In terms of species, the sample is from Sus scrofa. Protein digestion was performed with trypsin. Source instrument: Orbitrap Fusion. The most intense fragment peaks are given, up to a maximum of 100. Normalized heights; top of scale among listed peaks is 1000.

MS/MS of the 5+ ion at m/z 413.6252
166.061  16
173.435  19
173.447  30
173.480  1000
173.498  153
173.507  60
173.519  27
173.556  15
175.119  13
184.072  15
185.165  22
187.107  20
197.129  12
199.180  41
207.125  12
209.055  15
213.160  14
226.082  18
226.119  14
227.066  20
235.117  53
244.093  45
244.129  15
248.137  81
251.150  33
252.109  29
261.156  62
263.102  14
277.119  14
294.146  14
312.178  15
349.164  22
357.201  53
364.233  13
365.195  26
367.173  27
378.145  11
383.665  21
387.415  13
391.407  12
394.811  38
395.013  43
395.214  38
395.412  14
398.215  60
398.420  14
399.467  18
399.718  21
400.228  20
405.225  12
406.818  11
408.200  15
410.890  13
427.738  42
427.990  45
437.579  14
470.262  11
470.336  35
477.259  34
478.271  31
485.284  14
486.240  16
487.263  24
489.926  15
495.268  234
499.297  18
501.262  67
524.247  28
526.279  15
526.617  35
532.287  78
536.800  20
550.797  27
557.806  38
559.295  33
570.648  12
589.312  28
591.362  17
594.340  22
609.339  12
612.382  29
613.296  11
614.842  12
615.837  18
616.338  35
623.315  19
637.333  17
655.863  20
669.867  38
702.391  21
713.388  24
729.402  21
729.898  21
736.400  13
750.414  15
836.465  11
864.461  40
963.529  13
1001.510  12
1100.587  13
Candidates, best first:
1. DQLIHNLLKEEHVPHNK - confident
Modifications: none | Chemical formula: C91H146N28O27 | Calculated mass: 2063.0912 Da | Precursor mass error: -0.8 ppm | Share of listed intensity explained: 24% | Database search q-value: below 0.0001 | Measured neutral mass: 2063.090 Da
Ion assignments:
* 226.082 = b2-H2O
* 227.066 = b2-NH3
* 244.093 = b2
* 244.129 = y2-NH3
* 248.137 = y4 2+
* 261.156 = y2
* 349.164 = int(PHN)
* 364.233 = int(LIH)
* 365.195 = int(IHN)
* 398.215 = y3
* 410.890 = y10 3+
* 470.262 = b4
* 477.259 = y4-H2O
* 486.240 = y8-H2O 2+
* 495.268 = y4
* 524.247 = int(KEEH)
* 532.287 = y13 3+
* 559.295 = y9 2+
* 589.312 = b5-H2O
* 594.340 = y5
* 615.837 = y10 2+
* 729.402 = y12 2+
* 729.898 = y12 2+ iso1